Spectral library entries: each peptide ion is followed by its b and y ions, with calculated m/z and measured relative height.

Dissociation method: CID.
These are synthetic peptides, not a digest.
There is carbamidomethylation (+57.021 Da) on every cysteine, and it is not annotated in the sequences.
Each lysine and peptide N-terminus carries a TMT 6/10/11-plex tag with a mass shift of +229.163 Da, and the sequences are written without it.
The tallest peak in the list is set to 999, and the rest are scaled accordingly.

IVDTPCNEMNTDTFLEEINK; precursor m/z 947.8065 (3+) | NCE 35
mz:343.254 int:111 b1
mz:366.726 int:28 y4^2+
mz:376.276 int:500 y1
mz:442.323 int:55 b2
mz:490.319 int:888 y2
mz:557.350 int:111 b3
mz:561.324 int:83 y7^2+
mz:603.403 int:444 y3
mz:658.397 int:333 b4
mz:732.445 int:444 y4
mz:755.450 int:83 b5
mz:776.906 int:83 y11^2+
mz:842.427 int:250 y12^2+
mz:861.488 int:999 y5
mz:906.948 int:166 y13^2+
mz:915.481 int:333 b6
mz:974.572 int:305 y6
mz:1029.524 int:83 b7
mz:1092.511 int:55 y16^2+
mz:1121.640 int:305 y7
mz:1158.566 int:139 b8
mz:1222.688 int:55 y8
mz:1250.083 int:83 y19^2+
mz:1289.607 int:194 b9
mz:1403.650 int:83 b10
mz:1504.697 int:83 b11
mz:1552.806 int:28 y11
mz:1619.724 int:28 b12
mz:1720.772 int:83 b13
mz:1980.924 int:55 b15

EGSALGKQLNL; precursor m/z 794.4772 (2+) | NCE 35
mz:359.229 int:50 y3
mz:416.234 int:20 b2
mz:503.266 int:50 b3
mz:551.337 int:90 b7^2+
mz:574.303 int:90 b4
mz:615.366 int:320 b8^2+
mz:671.908 int:210 b9^2+
mz:687.387 int:100 b5
mz:728.930 int:999 b10^2+
mz:744.409 int:50 b6
mz:844.545 int:30 y5
mz:901.567 int:140 y6
mz:1014.651 int:70 y7
mz:1085.688 int:40 y8
mz:1101.667 int:20 b7
mz:1172.720 int:20 y9
mz:1229.725 int:100 b8

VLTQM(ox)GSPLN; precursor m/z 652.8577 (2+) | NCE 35
mz:246.145 int:10 y2
mz:329.239 int:40 b1
mz:343.198 int:480 y3
mz:430.230 int:30 y4
mz:442.323 int:120 b2
mz:487.251 int:50 y5
mz:543.370 int:80 b3
mz:634.286 int:829 y6
mz:671.429 int:100 b4
mz:762.345 int:40 y7
mz:818.464 int:60 b5
mz:863.393 int:70 y8
mz:875.486 int:50 b6
mz:962.518 int:999 b7
mz:976.477 int:30 y9
mz:1059.571 int:10 b8
mz:1172.655 int:30 b9

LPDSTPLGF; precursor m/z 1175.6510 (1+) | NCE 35
mz:343.254 int:150 b1
mz:433.245 int:240 y4
mz:440.307 int:20 b2
mz:534.292 int:30 y5
mz:555.334 int:949 b3
mz:642.366 int:280 b4
mz:743.414 int:999 b5
mz:833.404 int:829 y8
mz:840.466 int:30 b6
mz:953.551 int:370 b7
mz:1010.572 int:380 b8